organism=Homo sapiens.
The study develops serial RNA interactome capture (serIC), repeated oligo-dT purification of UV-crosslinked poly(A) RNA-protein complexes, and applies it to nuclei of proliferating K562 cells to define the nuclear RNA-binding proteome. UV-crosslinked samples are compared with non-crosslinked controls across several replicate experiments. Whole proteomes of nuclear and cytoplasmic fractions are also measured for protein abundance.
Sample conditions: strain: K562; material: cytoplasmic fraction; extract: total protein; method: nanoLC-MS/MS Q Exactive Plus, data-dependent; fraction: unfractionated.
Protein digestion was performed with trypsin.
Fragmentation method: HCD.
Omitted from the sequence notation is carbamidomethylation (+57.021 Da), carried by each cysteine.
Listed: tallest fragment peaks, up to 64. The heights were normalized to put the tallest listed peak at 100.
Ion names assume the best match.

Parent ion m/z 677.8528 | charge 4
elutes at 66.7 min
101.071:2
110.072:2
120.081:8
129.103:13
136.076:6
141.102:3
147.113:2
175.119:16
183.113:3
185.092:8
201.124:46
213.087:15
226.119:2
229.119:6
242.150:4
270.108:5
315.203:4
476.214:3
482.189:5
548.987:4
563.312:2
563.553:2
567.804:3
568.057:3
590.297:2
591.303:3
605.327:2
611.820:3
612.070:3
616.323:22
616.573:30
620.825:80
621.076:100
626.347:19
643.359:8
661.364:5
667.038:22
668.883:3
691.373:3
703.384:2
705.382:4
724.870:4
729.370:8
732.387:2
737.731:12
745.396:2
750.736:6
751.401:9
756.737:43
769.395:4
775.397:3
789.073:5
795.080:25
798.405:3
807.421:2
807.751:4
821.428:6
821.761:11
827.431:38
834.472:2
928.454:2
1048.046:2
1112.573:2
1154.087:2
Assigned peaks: 175.119 y1 | 548.987 y12^3 | 643.359 y15^3 | 667.038 y16^3 | 705.382 y17^3 | 737.731 y18^3 | 756.737 y19^3 | 795.080 y20^3 | 827.431 y21^3 | 620.825 y21^4 | 229.119 b2 | 201.124 a2 | 270.108 int PDG | 482.189 int PDGPD | 101.071 immonium Q | 136.076 immonium Y | 621.076 y21^4+i
Candidate: DLPDGPDAPADRQQYLRQEVLRR
Posterior probability: 0.90
Runners-up: none found
Mass error: +1.1 ppm | Bonds covered: 9 of 22 | Taxon: Homo sapiens | Order taken from the database: D1-L2, P9-D11, R12-R22